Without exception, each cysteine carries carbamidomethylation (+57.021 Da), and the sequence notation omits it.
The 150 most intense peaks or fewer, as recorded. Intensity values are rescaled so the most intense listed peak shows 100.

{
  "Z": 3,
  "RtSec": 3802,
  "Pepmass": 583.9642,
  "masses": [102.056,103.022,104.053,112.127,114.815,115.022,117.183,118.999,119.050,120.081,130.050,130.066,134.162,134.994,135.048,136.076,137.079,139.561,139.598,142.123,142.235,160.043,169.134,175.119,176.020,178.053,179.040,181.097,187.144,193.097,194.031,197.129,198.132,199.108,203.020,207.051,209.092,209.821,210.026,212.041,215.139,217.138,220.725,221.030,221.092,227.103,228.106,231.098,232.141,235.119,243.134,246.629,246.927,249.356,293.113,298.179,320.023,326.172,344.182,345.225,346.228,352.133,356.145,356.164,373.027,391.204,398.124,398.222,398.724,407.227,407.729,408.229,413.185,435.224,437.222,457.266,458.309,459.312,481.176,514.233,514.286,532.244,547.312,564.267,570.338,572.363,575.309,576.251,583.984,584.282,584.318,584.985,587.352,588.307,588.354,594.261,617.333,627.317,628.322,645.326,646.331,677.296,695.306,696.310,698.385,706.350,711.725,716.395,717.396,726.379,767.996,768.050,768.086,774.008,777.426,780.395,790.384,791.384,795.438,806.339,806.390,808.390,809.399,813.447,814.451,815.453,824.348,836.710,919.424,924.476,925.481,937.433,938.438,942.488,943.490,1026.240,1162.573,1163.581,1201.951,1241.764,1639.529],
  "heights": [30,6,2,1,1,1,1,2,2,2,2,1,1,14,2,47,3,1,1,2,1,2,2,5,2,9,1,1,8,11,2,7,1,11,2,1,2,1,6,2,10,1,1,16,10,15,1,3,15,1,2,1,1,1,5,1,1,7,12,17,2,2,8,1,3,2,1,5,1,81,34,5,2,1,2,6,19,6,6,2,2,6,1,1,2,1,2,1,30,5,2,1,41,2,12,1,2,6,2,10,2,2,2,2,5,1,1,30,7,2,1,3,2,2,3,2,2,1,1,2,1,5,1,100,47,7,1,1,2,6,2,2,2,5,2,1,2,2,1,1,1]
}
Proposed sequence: ITELMGYEPEELLGR
Estimated probability: 99%
Molecular formula: C77H124N18O26S | Calculated monoisotopic mass: 1748.8655 Da | Share of listed intensity explained: 78% | Bonds covered: 13 of 14 | Protein match: Hypoxia-inducible factor 1-alpha (HIF1A, Q16665) | Organism: Homo sapiens | Residues whose order the peaks leave open: I1-T2
Marked peaks: 102.056 = immonium E, 104.053 = immonium M, 136.076 = immonium Y, 137.079 = immonium Y M+1, 175.119 = y1+, 187.144 = a2+, 193.097 = int. GY-CO, 197.129 = b2-H2O+, 198.132 = b2-H2O+ M+1, 199.108 = int. EP-CO, 209.092 = int. EP-H2O, 215.139 = b2+, 221.092 = int. GY, 227.103 = int. EP, 228.106 = int. EP M+1, 231.098 = int. TE, 232.141 = y2+, 243.134 = int. EL, 293.113 = int. YE, 326.172 = b3-H2O+, 344.182 = b3+, 345.225 = y3+, 346.228 = y3+ M+1, 352.133 = int. MGY, 356.145 = int. EPE, 398.222 = y7-H2O++, 398.724 = y7-H2O++ M+1, 407.227 = y7++, 407.729 = y7++ M+1, 408.229 = y7++ M+2, 457.266 = b4+, 458.309 = y4+, 459.312 = y4+ M+1, 481.176 = int. MGYE, 587.352 = y5+, 588.307 = b5+, 588.354 = y5+ M+1, 617.333 = a6+, 627.317 = b6-H2O+, 628.322 = b6-H2O+ M+1, 645.326 = b6+, 646.331 = b6+ M+1, 698.385 = y6-H2O+, 716.395 = y6+, 717.396 = y6+ M+1, 780.395 = a7+, 790.384 = b7-H2O+, 791.384 = b7-H2O+ M+1, 795.438 = y7-H2O+, 808.390 = b7+, 809.399 = b7+ M+1, 813.447 = y7+, 814.451 = y7+ M+1, 815.453 = y7+ M+2, 919.424 = b8-H2O+, 924.476 = y8-H2O+, 925.481 = y8-H2O+ M+1, 937.433 = b8+, 938.438 = b8+ M+1, 942.488 = y8+, 943.490 = y8+ M+1, 1162.573 = y10+, 1163.581 = y10+ M+1

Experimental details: The sample was taken from Homo sapiens. Cleaved with trypsin. Fragmentation used: HCD.